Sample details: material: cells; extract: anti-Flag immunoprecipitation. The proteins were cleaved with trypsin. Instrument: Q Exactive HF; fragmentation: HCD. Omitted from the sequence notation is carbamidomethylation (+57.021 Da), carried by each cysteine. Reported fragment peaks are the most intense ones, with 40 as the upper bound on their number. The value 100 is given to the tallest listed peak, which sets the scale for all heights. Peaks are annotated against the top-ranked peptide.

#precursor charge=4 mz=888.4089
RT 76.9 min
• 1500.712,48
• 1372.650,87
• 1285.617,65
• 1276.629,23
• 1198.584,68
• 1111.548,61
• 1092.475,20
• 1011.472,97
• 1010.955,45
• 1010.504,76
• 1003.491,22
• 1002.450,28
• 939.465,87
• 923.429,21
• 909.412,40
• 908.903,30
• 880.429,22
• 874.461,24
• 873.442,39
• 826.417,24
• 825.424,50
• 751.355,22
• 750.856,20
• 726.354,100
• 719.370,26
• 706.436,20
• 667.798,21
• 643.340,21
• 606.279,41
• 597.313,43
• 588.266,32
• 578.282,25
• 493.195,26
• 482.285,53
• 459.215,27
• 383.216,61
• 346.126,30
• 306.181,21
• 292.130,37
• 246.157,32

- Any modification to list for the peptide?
  The answer is no.

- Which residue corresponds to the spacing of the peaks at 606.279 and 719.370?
  They sit 113.091 apart, and that matches leucine or isoleucine (L/I) (residue mass 113.084).

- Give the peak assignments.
  y2 +AR = 246.157; y3 +H = 383.216; y4 +V = 482.285; y5 +D = 597.313; y6 +E = 726.354; y7 +V = 825.424; y8 +N = 939.465; y9 +A = 1010.504; y10 +T = 1111.548; y11 +S = 1198.584; y12 +S = 1285.617; y13 +S = 1372.650; y15 +GA = 1500.712; y15++ = 750.856; y18++ +SND = 908.903; y20++ +GF = 1010.955; b4 = 459.215; b5 +F = 606.279; b6 +I = 719.370; y20-NH3++ = 1002.450; b5-H2O = 588.266; b8-H2O = 873.442; a5 = 578.282; int(YQ) = 292.130; int(TED) = 346.126; int(TEDF) = 493.195; y15++ iso1 = 751.355; y18++ iso1 = 909.412

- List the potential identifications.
  ITEDFIATYQANYGFSNDGASSSTANVEDVHAR (confidence 99%)

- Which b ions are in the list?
  b4, b5 and b6.